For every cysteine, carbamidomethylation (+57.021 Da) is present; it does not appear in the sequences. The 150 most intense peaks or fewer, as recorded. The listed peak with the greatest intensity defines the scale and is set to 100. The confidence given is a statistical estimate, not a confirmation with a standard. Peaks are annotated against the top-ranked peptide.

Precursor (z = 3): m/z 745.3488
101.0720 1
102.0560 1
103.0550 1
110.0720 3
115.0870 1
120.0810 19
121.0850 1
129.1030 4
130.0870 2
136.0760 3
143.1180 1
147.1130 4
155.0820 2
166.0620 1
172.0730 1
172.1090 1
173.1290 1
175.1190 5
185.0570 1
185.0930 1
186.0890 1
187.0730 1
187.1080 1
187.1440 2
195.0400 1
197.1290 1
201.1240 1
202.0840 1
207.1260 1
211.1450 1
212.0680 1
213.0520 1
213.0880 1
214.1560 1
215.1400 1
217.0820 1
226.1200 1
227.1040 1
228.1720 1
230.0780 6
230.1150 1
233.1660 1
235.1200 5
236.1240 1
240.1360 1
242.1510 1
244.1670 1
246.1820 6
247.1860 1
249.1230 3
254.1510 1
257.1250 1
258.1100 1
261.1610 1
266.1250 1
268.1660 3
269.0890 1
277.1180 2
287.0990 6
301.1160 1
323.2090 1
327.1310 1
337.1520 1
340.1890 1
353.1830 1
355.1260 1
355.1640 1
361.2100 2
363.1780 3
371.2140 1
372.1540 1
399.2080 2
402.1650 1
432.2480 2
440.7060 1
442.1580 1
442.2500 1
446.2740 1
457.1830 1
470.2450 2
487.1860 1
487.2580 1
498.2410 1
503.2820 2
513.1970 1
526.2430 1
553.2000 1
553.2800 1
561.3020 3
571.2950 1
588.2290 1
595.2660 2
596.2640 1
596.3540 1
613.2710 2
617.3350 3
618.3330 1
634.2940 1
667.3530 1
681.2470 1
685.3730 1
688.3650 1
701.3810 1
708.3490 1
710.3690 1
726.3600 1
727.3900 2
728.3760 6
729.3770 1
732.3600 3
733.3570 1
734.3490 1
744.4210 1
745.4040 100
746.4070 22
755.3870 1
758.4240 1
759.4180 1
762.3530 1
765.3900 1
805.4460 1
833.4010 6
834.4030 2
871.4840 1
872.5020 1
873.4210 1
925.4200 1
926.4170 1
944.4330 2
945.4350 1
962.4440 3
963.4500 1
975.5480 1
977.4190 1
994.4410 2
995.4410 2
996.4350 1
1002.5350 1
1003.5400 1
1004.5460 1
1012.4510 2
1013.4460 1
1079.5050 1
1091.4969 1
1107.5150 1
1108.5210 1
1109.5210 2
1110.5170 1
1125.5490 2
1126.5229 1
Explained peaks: 147.1130 (y1 +K), 246.1820 (y2 +V), 361.2100 (y3 +D), 432.2480 (y4 +A), 503.2820 (y5 +A), 617.3350 (y6 +N), 732.3600 (y7 +D), 833.4010 (y8 +T), 962.4440 (y9 +E), 1109.5210 (y10 +F), 230.0780 (b2 +DN), 287.0990 (b3 +G), 634.2940 (b6 +LPH), 762.3530 (b7 +Q), 925.4200 (b8 +Y), 1012.4510 (b9 +S), 1125.5490 (b10 +L), 129.1030 (y1-H2O), 130.0870 (y1-NH3), 228.1720 (y2-H2O), 944.4330 (y9-H2O), 1091.4969 (y10-H2O), 212.0680 (b2-H2O), 213.0520 (b2-NH3), 269.0890 (b3-H2O), 994.4410 (b9-H2O), 1107.5150 (b10-H2O), 202.0840 (a2), 172.0730 (int(NG)), 173.1290 (int(SL-CO)), 186.0890 (int(NA)), 187.0730 (int(AD)), 201.1240 (int(SL)), 207.1260 (int(PH-CO)), 211.1450 (int(LP)), 217.0820 (int(TD)), 233.1660 (int(LF-CO)), 235.1200 (int(PH)), 249.1230 (int(FE-CO)), 257.1250 (int(NAA)), 258.1100 (int(AAD)), 261.1610 (int(LF)), 266.1250 (int(HQ)), 268.1660 (int(GLP)), 277.1180 (int(FE)), 301.1160 (int(DNA)), 363.1780 (int(PHQ)), 372.1540 (int(DNAA)), 402.1650 (int(TDNA)), 526.2430 (int(PHQY)), 613.2710 (int(PHQYS)), 726.3600 (int(PHQYSL)), 101.0720 (immonium Q), 102.0560 (immonium E), 110.0720 (immonium H), 120.0810 (immonium F), 136.0760 (immonium Y), 121.0850 (immonium F iso1), 236.1240 (int(PH) iso1), 247.1860 (y2 iso1), 618.3330 (y6 iso1), 733.3570 (y7 iso1), 834.4030 (y8 iso1), 926.4170 (b8 iso1), 945.4350 (y9-H2O iso1), 963.4500 (y9 iso1), 995.4410 (b9-H2O iso1), 1013.4460 (b9 iso1), 1108.5210 (b10-H2O iso1), 1110.5170 (y10 iso1)
Candidate: DNGLPHQYSLFETDNAADVK (prob. 99%)
Formula: C97H144N26O35 | Theoretical neutral mass: 2233.0287 Da | Intensity explained: 42% | Bond coverage: 16 of 19 | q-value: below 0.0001 | Protein: Pentafunctional AROM polypeptide (aro-1, Q8X071) | Location: 1303-1322 | Order not fixed by the main ion series: D1-N2, L4-H6

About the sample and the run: The sample material stems from Neurospora crassa. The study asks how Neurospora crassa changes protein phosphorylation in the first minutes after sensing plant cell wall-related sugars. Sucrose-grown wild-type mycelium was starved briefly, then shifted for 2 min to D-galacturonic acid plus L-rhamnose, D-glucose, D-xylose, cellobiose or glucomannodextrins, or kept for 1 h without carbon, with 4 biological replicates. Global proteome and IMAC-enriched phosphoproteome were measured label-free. Sample conditions: strain: FGSC 2489; genotype: wild type; medium: Vogel's salts, pre-grown on 2% sucrose; treatment: cellobiose; dose: 0.5%; time: 2 minute. enzyme=trypsin. The spectra were recorded on Q Exactive.